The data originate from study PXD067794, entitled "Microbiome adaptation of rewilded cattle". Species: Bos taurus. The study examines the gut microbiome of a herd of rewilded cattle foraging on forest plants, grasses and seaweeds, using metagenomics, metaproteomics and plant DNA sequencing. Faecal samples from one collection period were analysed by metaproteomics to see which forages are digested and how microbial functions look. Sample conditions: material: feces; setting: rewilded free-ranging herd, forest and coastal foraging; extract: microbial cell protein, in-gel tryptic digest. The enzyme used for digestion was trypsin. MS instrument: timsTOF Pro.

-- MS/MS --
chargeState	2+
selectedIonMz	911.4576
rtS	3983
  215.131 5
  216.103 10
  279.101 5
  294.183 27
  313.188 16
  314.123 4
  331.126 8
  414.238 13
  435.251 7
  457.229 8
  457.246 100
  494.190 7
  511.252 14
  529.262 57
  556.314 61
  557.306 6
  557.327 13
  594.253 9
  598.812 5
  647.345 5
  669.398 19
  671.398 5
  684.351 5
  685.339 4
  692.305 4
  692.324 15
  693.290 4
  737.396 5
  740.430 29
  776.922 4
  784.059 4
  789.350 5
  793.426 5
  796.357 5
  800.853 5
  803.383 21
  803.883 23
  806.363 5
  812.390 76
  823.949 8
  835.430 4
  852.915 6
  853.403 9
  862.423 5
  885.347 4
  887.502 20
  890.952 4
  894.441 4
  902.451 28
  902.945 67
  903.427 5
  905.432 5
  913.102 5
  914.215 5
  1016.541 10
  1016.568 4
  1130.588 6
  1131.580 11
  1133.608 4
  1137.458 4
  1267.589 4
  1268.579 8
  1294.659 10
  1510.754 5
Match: VVNTDYNQ(+0.98)FAIVYFK
How sure: 0.98
Mass error: +1.2 ppm
Explained intensity: 74%
Bonds covered: 12 of 14
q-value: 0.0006
Organism: Bos taurus
Precursor neutral mass: 1820.901 Da
Annotated peaks:
| m/z | ion |
|---|---|
| 294.183 | y2 |
| 313.188 | b3 |
| 331.126 | int(NTD) |
| 414.238 | b4 |
| 457.246 | y3 |
| 494.190 | int(NTDY) |
| 511.252 | b5-H2O |
| 529.262 | b5 |
| 556.314 | y4 |
| 669.398 | y5 |
| 692.324 | b6 |
| 740.430 | y6 |
| 789.350 | b7-NH3 |
| 803.383 | y13-H2O++ |
| 803.883 | y13-NH3++ |
| 806.363 | b7 |
| 812.390 | y13++ |
| 852.915 | y14-H2O++ |
| 853.403 | y14-NH3++ |
| 887.502 | y7 |
| 902.451 | precursor-H2O++ |
| 902.945 | precursor-NH3++ |
| 1016.541 | y8 |
| 1130.588 | y9 |